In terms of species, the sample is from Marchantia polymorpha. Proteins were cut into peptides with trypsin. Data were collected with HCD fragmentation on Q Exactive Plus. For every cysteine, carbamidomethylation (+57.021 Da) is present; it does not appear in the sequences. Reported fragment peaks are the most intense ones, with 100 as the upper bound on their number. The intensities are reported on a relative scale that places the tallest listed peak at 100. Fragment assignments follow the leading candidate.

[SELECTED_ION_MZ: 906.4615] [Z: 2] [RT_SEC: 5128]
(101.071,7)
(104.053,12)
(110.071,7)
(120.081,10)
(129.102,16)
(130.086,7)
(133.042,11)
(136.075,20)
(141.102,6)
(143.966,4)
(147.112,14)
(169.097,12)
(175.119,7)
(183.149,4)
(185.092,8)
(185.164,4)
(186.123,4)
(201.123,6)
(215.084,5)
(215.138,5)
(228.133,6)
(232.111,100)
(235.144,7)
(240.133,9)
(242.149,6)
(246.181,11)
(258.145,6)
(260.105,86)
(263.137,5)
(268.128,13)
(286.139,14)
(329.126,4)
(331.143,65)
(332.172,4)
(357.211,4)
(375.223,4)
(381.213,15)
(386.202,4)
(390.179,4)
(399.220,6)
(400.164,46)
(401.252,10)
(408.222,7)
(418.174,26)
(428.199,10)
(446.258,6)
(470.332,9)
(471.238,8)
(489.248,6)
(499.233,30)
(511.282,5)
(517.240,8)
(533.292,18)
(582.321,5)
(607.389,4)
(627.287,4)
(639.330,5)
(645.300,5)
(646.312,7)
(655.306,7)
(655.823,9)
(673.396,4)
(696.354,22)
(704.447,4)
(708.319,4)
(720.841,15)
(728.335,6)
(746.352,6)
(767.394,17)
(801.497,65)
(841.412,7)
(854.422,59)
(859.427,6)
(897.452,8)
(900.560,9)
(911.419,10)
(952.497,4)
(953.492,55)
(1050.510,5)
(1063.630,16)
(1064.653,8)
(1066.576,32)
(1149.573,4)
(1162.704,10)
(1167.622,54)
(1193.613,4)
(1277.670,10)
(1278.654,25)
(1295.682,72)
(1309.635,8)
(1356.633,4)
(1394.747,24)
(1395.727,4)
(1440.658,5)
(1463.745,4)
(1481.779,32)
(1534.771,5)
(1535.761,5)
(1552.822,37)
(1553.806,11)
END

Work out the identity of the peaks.
101.071 (imm. Q); 129.102 (y1-18); 130.086 (y1-17); 133.042 (a1); 136.075 (imm. Y); 147.112 (y1); 215.138 (int(TL)); 228.133 (int(VQ)); 232.111 (a2); 240.133 (int(VAS-18)); 246.181 (y2); 258.145 (int(VAS)); 260.105 (b2); 331.143 (b3); 357.211 (y3-18); 375.223 (y3); 386.202 (int(ASVQ)); 390.179 (a4); 400.164 (b4-18); 418.174 (b4); 446.258 (y4); 489.248 (a5); 499.233 (b5-18); 517.240 (b5); 533.292 (y5); 627.287 (b6-18); 645.300 (b6); 696.354 (y6); 728.335 (b7-18); 746.352 (b7); 767.394 (y7); 854.422 (y8); 859.427 (b8); 897.452 (prec-18^2); 953.492 (y9); 1066.576 (y10); 1167.622 (y11); 1277.670 (y12-18); 1278.654 (y12-17); 1295.682 (y12); 1394.747 (y13); 1481.779 (y14); 1552.822 (y15)

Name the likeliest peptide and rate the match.
CVASVQTLVSAYSAEVK, 0.99